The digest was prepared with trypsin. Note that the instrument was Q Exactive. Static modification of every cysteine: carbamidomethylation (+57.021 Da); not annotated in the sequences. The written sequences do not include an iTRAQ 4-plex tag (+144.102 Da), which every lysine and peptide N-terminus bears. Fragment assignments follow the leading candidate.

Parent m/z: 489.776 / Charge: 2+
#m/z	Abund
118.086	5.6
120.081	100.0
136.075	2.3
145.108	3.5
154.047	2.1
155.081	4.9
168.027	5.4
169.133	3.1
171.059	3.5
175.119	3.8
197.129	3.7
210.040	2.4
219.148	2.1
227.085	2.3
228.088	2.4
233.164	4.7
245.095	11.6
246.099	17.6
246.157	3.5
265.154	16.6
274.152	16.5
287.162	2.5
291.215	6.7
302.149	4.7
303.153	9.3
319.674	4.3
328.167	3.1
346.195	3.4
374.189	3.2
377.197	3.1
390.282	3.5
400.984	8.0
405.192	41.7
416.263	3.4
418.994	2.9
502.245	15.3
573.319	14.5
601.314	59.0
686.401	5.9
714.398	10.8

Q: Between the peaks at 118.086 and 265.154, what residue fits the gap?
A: The gap amounts to 147.068; the matching residue is phenylalanine (F) at residue mass 147.068.

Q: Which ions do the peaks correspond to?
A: imm(F) (120.081); b4 (601.314); b2 (405.192); y2 (265.154); b1 (274.152); b3 (502.245); a4 (573.319); b5 (714.398); a5 (686.401); y1 (118.086); internal-PV (197.129); whole tag (145.108); a1 (246.157); internal-MPV (328.167); internal-PV-CO (169.133); a2 (377.197)

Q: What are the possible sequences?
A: EMPVLFV
Confidence: 0.98

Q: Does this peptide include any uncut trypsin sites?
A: Missed sites: 0.

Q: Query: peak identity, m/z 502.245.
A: That's b3 at m/z 502.245, in other words the first 3 residues (EMP), charge 1+.